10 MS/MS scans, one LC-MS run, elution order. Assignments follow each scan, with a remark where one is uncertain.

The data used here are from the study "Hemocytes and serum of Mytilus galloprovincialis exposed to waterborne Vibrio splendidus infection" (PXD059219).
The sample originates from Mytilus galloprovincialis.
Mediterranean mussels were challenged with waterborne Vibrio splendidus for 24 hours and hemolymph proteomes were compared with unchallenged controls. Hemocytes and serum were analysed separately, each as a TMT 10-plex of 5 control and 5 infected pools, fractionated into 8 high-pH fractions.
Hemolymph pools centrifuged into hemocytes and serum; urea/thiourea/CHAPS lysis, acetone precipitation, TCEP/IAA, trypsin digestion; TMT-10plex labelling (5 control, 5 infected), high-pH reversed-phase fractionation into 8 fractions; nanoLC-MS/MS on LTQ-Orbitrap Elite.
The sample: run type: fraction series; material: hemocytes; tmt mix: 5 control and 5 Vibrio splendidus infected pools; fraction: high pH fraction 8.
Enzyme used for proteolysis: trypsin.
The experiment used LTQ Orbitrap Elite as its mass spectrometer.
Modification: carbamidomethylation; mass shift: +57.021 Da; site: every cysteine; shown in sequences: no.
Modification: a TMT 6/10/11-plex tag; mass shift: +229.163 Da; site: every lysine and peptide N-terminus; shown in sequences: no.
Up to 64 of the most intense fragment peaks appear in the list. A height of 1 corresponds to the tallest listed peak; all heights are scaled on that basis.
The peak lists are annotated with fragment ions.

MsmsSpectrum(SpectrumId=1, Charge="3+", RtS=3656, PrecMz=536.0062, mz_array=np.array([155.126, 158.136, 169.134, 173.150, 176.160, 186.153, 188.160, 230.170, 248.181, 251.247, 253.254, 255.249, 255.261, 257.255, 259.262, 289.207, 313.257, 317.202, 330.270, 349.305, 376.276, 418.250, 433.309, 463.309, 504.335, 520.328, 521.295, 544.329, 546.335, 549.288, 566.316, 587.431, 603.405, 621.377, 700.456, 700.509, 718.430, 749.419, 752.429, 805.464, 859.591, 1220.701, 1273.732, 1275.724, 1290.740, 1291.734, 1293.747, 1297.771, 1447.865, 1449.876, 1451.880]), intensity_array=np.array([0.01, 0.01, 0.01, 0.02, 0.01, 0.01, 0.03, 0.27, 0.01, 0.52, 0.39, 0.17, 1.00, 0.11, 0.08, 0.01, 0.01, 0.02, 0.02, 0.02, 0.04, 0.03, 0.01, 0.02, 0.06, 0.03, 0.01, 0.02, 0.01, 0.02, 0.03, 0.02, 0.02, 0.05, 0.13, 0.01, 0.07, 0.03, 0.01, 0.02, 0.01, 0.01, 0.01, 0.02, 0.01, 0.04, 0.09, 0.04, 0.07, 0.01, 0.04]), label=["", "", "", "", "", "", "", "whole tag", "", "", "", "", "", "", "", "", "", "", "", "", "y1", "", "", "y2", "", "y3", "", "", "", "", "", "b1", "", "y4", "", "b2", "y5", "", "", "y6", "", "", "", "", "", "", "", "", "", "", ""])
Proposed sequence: KLTSPTGSK
Est. probability: 90%
Alternative assignments: STMKPVQK (confidence 5%)
Chemical formula: C63[13C]12H131N14[15N]3O20
Theoretical neutral mass: 1605.0070 Da
Mass error: -6.4 ppm

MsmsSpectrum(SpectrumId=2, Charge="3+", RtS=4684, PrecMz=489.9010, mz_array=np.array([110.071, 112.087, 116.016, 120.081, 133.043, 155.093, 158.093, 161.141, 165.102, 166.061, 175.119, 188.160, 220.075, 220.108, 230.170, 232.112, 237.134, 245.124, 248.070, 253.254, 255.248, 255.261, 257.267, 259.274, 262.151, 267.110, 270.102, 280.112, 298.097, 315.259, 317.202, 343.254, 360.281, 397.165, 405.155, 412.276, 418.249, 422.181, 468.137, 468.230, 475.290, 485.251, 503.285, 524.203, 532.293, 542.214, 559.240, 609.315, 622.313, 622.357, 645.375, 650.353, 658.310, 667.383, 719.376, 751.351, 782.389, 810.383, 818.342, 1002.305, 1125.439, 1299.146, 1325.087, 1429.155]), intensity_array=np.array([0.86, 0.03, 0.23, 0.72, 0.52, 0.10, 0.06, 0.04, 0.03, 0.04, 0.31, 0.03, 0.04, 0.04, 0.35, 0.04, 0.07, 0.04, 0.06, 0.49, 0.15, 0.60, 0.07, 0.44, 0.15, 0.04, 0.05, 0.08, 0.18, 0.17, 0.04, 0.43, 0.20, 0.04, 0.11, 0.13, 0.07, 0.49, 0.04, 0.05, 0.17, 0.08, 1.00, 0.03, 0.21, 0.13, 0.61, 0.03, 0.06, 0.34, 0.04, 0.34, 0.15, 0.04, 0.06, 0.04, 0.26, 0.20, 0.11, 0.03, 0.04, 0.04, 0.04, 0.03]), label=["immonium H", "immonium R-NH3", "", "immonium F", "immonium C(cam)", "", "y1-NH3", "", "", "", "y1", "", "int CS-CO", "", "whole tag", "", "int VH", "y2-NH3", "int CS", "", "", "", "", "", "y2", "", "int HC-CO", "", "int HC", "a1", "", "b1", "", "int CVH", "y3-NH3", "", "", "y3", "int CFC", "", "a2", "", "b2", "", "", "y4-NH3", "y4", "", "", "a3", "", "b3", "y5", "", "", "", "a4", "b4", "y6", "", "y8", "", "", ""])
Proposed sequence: LCFCVHCSR
Est. probability: 99%
Chemical formula: C58[13C]4H99N18[15N]O16S3
Theoretical neutral mass: 1466.6784 Da
Mass error: +1.9 ppm

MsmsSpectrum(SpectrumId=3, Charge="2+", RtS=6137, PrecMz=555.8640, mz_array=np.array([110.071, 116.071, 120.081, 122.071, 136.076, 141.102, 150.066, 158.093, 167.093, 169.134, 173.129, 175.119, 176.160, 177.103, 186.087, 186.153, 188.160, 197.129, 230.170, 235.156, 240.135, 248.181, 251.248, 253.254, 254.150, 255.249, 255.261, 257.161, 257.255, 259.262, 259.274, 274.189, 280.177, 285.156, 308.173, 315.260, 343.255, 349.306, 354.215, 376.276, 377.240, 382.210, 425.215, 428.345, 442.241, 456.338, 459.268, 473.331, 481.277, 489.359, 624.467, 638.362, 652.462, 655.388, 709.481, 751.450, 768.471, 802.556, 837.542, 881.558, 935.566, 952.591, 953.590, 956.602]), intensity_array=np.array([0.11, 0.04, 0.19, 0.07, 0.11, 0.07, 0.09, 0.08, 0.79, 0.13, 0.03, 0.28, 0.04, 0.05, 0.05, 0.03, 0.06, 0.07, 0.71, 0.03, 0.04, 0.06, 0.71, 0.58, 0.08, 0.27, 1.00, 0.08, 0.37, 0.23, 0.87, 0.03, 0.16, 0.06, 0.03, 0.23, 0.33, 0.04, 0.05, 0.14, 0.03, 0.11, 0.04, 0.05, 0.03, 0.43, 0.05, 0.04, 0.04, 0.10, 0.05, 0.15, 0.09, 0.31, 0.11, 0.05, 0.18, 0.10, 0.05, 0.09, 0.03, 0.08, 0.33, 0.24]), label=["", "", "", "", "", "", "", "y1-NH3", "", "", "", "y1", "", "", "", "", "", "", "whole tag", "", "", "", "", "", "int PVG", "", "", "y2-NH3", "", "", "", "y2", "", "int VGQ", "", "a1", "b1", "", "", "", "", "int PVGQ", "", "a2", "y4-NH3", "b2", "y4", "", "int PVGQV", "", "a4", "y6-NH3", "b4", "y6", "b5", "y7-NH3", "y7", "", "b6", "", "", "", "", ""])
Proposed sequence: LLPVGQVR
Est. probability: 99%
Chemical formula: C48[13C]4H92N13[15N]O12
Theoretical neutral mass: 1109.7124 Da
Mass error: +1.0 ppm

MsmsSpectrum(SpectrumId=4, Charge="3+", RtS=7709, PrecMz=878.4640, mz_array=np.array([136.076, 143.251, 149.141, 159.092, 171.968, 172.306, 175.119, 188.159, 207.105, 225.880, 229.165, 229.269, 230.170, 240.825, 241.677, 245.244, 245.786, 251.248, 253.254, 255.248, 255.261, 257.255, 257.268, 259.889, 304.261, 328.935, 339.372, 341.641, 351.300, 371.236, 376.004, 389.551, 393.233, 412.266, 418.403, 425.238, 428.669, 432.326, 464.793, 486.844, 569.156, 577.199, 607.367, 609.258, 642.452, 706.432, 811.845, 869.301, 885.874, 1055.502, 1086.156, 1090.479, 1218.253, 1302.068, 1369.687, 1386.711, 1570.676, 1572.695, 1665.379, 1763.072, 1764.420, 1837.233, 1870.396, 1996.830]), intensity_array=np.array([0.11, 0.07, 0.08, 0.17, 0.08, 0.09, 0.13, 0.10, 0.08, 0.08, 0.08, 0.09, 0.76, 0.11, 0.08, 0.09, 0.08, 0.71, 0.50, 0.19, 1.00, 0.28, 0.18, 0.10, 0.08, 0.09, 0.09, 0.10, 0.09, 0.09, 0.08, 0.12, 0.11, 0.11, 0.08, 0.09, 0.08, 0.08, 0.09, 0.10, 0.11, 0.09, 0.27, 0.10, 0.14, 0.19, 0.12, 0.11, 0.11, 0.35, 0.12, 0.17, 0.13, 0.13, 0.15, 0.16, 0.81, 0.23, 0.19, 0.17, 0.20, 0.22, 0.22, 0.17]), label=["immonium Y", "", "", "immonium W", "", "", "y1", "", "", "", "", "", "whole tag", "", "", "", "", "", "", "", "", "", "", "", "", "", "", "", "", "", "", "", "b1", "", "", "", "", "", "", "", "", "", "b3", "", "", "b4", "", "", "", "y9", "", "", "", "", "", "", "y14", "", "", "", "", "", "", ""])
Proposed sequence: YTLVKPNSGCPPGWAEGWR
Est. probability: 90%
Chemical formula: C115[13C]8H183N29[15N]2O31S
Theoretical neutral mass: 2632.3626 Da
Mass error: +2.9 ppm

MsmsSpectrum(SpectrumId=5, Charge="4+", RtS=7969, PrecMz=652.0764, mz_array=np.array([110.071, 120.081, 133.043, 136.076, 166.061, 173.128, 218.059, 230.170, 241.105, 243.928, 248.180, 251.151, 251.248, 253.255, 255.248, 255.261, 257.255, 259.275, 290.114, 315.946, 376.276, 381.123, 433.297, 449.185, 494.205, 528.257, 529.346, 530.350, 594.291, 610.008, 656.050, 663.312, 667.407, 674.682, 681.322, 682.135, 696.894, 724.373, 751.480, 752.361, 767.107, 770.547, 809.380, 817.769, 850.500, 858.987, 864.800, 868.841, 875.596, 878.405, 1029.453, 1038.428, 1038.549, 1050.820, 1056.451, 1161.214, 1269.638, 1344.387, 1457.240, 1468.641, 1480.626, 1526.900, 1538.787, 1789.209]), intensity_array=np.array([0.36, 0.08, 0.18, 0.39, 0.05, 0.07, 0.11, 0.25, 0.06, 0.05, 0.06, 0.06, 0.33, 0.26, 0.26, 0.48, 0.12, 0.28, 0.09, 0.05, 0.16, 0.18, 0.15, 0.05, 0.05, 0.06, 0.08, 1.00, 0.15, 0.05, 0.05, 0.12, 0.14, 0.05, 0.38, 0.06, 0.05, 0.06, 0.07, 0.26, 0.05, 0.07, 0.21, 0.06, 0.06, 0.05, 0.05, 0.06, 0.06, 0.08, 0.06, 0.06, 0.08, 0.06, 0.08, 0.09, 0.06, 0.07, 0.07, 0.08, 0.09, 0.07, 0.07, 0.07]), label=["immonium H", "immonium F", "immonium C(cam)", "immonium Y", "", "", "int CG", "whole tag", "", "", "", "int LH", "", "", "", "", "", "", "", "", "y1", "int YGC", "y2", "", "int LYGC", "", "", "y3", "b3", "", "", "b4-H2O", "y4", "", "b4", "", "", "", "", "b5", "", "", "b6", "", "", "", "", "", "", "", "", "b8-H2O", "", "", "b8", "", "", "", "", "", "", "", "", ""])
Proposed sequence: FCGSAGCSLYGCYLLHPGK
Est. probability: 99%
Chemical formula: C110[13C]8H179N27[15N]2O31S3
Theoretical neutral mass: 2604.2693 Da
Mass error: +2.8 ppm

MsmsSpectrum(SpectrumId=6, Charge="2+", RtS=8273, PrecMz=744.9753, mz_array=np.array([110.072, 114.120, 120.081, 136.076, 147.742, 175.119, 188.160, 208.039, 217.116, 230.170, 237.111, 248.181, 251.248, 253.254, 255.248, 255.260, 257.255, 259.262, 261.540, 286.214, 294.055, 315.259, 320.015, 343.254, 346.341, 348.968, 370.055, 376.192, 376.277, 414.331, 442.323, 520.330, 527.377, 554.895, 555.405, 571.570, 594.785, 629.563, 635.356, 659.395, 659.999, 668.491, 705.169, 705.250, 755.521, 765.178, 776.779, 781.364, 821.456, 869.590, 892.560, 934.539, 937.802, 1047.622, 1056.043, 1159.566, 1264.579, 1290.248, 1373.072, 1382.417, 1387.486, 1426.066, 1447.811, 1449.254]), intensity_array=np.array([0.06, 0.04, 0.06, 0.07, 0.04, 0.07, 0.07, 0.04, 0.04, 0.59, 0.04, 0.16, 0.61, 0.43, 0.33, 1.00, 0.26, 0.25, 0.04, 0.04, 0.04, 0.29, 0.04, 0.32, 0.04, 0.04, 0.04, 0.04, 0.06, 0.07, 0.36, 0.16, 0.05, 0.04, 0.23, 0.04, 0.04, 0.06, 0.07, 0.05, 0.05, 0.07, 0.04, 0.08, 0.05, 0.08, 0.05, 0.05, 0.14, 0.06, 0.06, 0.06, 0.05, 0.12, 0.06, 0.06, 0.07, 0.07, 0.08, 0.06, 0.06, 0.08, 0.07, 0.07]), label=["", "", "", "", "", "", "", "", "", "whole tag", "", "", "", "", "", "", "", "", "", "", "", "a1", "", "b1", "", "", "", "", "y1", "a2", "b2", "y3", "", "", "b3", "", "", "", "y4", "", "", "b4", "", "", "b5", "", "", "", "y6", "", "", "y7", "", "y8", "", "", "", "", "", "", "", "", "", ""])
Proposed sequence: LVLISVDGSK
Est. probability: 99%
Chemical formula: C62[13C]8H123N13[15N]2O19
Theoretical neutral mass: 1487.9329 Da
Mass error: +2.1 ppm

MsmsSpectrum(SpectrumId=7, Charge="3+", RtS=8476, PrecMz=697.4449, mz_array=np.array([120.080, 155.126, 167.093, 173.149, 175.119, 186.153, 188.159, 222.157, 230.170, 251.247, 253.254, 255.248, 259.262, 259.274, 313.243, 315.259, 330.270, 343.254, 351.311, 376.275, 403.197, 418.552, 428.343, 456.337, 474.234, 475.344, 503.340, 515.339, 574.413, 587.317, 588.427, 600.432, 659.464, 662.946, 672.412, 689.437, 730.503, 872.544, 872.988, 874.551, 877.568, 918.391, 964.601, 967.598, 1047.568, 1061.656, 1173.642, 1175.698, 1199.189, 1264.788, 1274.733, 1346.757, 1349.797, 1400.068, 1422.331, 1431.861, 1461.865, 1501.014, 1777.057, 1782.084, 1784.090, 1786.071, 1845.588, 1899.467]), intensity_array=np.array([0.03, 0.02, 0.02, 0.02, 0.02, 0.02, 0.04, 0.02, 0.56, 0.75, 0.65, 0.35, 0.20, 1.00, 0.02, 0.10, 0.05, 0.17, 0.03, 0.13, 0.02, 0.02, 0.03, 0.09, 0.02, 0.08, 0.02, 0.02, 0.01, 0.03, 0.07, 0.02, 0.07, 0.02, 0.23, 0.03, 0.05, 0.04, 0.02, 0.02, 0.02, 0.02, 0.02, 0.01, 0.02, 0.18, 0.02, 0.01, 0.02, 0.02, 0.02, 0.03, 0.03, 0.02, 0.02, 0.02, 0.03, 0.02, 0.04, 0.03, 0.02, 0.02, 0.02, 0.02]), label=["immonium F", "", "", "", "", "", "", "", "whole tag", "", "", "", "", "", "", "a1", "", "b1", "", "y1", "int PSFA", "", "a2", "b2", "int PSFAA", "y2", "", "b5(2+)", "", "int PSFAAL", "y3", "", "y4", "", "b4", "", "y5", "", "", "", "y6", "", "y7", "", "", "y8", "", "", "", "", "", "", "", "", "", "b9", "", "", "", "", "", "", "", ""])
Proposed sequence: LITDKPSFAALVK
Est. probability: 99%
Chemical formula: C90[13C]12H171N18[15N]3O24
Theoretical neutral mass: 2089.3119 Da
Mass error: +0.4 ppm

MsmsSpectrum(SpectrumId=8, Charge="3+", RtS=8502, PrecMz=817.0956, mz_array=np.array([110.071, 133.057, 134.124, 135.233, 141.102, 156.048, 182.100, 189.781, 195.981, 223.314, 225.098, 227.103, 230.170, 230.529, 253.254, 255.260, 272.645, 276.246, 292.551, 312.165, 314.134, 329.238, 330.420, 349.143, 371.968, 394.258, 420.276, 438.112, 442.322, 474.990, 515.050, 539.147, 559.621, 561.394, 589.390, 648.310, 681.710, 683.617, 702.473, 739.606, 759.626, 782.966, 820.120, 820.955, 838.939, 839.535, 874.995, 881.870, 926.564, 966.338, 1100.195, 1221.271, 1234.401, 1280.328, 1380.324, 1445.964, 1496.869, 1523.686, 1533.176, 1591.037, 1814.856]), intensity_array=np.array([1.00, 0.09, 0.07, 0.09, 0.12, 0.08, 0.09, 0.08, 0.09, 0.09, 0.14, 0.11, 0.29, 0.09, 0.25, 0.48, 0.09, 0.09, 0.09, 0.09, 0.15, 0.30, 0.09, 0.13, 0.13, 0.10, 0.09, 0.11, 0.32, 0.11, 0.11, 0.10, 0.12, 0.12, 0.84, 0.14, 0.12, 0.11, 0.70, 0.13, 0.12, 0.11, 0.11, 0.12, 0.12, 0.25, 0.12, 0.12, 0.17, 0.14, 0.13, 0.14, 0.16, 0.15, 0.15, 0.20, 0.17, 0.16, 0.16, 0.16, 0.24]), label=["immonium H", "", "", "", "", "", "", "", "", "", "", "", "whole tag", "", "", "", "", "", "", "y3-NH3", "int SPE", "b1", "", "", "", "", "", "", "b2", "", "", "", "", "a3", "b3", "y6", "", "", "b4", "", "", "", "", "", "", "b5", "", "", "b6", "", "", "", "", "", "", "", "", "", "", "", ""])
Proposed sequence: VLFLHSPESYINATTMSPGR
Est. probability: 90%
Chemical formula: C107[13C]4H174N27[15N]O32S
Theoretical neutral mass: 2448.2674 Da
Mass error: -1.0 ppm

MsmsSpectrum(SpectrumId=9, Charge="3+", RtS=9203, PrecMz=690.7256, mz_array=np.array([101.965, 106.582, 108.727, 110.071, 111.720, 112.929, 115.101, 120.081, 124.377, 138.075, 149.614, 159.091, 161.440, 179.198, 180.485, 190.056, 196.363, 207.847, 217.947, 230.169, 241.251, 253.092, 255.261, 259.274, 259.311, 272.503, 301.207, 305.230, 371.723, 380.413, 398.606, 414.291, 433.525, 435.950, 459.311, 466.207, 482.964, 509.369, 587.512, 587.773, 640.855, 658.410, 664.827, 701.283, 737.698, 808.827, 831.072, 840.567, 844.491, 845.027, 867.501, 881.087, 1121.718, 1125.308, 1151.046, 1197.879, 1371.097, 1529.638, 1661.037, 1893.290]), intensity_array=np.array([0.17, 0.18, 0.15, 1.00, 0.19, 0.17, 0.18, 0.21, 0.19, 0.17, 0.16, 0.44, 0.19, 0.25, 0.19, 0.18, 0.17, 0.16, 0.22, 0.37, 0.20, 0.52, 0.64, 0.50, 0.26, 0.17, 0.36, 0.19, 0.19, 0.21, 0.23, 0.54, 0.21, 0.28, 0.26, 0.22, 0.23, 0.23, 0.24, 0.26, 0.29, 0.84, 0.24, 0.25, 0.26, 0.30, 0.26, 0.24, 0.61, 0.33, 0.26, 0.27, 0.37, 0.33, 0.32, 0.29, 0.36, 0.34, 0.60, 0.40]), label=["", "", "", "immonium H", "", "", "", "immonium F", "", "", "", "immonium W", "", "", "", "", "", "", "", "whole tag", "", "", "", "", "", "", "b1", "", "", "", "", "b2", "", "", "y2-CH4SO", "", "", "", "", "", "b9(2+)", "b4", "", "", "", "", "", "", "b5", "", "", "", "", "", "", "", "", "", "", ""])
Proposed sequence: ALPFWHDAIVPAM[Oxidation]K
Est. probability: 90%
Chemical formula: C93[13C]8H154N20[15N]2O22S
Theoretical neutral mass: 2069.1538 Da
Mass error: +0.6 ppm

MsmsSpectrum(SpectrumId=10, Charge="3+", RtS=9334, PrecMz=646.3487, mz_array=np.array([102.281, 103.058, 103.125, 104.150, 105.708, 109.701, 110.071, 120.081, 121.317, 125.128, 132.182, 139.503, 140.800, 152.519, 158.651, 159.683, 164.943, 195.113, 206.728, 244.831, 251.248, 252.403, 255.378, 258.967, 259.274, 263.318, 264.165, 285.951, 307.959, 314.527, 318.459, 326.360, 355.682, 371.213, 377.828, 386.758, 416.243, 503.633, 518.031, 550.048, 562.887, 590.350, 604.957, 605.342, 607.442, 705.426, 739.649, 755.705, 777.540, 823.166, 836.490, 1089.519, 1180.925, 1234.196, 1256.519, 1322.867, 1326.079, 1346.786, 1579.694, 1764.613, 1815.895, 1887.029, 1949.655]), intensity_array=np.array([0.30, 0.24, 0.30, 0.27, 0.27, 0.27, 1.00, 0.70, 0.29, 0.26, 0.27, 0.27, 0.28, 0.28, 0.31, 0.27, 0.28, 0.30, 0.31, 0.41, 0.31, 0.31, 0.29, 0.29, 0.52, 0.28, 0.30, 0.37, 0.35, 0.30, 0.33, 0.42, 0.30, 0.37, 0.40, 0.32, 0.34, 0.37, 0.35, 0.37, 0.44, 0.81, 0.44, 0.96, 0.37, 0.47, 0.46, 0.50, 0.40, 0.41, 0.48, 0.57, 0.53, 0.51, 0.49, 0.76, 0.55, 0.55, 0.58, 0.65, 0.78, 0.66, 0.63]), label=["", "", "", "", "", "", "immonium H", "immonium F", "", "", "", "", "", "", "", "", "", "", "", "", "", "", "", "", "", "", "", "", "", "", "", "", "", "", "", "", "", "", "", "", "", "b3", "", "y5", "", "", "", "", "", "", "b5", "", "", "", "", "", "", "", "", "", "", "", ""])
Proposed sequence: VFNVFHPFDPVAYR
Est. probability: 60%